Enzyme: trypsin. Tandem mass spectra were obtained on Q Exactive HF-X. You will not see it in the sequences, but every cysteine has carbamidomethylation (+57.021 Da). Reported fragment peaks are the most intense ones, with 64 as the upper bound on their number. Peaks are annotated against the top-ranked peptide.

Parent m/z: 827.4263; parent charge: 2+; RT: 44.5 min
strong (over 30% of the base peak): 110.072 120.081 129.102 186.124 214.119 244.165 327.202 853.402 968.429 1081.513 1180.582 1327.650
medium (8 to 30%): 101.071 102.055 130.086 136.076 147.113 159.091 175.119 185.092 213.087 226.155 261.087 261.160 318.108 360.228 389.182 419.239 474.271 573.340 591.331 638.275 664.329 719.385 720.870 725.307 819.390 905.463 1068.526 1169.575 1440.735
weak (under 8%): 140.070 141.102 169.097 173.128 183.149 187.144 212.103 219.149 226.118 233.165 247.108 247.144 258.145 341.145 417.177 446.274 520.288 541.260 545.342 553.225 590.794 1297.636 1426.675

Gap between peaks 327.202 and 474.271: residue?
Gap 147.069: phenylalanine (F), residue mass 147.068.

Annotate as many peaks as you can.
120.081,imm. F
175.119,y1
186.124,a2
214.119,b2
219.149,internal FV-CO
233.165,internal IF-CO
247.144,internal FV
261.160,internal IF
327.202,b3
360.228,internal VIF
446.274,a4
474.271,b4
541.260,y10 2+
545.342,a5
573.340,b5
590.794,y11 2+
638.275,y6
664.329,y12 2+
720.870,y13 2+
725.307,y7
853.402,y8
968.429,y9
1081.513,y10
1180.582,y11
1327.650,y12
1440.735,y13

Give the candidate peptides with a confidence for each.
NVIFVIDKSGSMMGR
Assignment confidence: 99%